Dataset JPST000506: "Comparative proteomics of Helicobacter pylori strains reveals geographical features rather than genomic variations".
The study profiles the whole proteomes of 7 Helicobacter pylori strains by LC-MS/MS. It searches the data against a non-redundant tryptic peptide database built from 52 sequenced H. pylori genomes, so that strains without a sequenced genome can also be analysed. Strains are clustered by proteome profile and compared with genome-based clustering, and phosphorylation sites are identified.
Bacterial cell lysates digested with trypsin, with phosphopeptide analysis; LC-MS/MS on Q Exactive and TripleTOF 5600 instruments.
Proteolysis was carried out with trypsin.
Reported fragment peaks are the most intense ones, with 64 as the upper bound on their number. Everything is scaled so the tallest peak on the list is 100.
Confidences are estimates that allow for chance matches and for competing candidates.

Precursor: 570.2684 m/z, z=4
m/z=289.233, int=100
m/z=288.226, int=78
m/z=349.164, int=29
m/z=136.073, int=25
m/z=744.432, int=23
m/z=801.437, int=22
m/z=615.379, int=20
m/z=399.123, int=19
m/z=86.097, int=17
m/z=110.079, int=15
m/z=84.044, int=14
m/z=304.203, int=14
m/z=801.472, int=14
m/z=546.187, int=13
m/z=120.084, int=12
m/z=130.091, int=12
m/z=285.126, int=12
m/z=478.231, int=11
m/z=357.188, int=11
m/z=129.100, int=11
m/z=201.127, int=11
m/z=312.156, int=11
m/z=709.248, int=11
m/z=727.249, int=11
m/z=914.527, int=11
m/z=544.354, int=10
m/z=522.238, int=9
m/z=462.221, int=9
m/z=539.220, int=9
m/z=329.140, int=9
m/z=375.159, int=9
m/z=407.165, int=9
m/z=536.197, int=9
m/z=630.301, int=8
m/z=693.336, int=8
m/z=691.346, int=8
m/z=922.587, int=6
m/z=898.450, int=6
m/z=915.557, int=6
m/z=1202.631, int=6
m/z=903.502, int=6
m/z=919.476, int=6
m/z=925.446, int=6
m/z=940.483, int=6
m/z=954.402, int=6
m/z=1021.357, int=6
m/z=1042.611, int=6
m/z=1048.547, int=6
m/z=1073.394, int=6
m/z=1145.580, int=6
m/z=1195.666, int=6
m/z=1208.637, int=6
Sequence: EDDGFYMSAGYQIGEAAQVVK
Reliability: 0.90
Modifications: none
Elemental formula: C100H148N24O35S
Theoretical neutral mass: 2277.0260 Da
Error: +8.1 ppm
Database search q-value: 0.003
Order taken from the database: E1-Y6, M7-G10, Y11-Q12, A17-K21
Fragment assignments:
544.35: y5
615.38: y6 +A
744.43: y7 +E
801.44: y8 +G
914.53: y9 +I
727.25: b6
1073.39: b10
546.19: b5-H2O
709.25: b6-H2O
84.04: imm. E-H2O
86.10: imm. L/I
120.08: imm. F
136.07: imm. Y